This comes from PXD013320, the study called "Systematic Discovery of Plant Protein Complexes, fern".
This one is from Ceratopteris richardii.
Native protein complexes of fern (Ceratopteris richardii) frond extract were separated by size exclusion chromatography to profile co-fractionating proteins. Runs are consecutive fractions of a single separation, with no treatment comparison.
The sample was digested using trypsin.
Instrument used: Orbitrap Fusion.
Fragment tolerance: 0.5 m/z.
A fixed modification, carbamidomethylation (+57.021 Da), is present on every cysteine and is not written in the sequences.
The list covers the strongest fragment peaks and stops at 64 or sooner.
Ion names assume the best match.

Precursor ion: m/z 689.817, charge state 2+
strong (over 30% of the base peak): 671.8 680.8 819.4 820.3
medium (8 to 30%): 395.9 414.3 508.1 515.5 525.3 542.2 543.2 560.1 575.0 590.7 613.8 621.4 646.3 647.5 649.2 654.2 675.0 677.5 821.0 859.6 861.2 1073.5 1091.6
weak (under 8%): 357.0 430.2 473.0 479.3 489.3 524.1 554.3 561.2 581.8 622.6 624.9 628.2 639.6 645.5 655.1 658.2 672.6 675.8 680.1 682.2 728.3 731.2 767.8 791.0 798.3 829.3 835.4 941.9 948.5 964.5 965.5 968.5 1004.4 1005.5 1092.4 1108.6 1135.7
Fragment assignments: 819.4 y(7)+, 680.8 parent-H2O++, 820.3 y(7)+ isotope, 542.2 b(6)-H2O+, 621.4 y(5)+, 560.1 b(6)+, 508.1 y(4)+, 414.3 b(5)-H2O+, 1091.6 y(10)+, 1073.5 b(11)+, 581.8 y(11)++, 1004.4 y(9)+, 561.2 b(6)+ isotope, 357.0 b(4)-H2O+
Candidate peptides:
  ESASGQPTLSDMR (99%)
Mods: none
Elemental formula: C54H91N17O23S
Intensity explained: 41%
Bond coverage: 7 of 12
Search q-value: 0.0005